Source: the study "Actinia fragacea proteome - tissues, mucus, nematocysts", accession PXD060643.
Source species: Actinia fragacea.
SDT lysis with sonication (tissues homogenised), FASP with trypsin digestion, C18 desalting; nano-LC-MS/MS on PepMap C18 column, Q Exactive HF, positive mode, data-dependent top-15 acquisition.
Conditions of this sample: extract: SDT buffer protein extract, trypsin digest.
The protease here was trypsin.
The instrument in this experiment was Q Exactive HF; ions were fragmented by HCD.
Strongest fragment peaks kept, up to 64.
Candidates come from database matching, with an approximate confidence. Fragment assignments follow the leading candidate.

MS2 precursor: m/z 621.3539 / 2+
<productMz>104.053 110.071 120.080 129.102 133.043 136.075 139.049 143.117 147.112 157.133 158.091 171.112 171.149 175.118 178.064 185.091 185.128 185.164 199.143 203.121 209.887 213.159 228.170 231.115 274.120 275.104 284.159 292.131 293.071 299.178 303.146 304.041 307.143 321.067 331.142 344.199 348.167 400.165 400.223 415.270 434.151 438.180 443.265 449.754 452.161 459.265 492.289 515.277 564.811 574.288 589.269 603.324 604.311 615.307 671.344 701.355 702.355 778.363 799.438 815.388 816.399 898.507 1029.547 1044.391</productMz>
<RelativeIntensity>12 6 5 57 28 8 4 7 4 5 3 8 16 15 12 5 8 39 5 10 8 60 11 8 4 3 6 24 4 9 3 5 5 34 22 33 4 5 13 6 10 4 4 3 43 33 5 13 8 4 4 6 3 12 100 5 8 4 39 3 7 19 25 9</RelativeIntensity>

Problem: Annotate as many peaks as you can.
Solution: 175.118 y_1 +R, 459.265 y_4 +GVQ, 574.288 y_5 +D, 671.344 y_6 +P, 799.438 y_7 +K, 400.223 y_7++, 898.507 y_8 +V, 449.754 y_8++, 1029.547 y_9 +M, 515.277 y_9++, 564.811 y_10++ +V, 213.159 b_2 +LV, 344.199 b_3 +M, 443.265 b_4 +V, 158.091 y_1-NH3, 185.164 a_2, 415.270 a_4, 203.121 int(VM-CO), 228.170 int(VK), 231.115 int(VM), 104.053 imm. M

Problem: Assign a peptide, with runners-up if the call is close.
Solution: LVMVKPDGVQR
Probability correct: 0.99

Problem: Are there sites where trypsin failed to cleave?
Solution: It has none.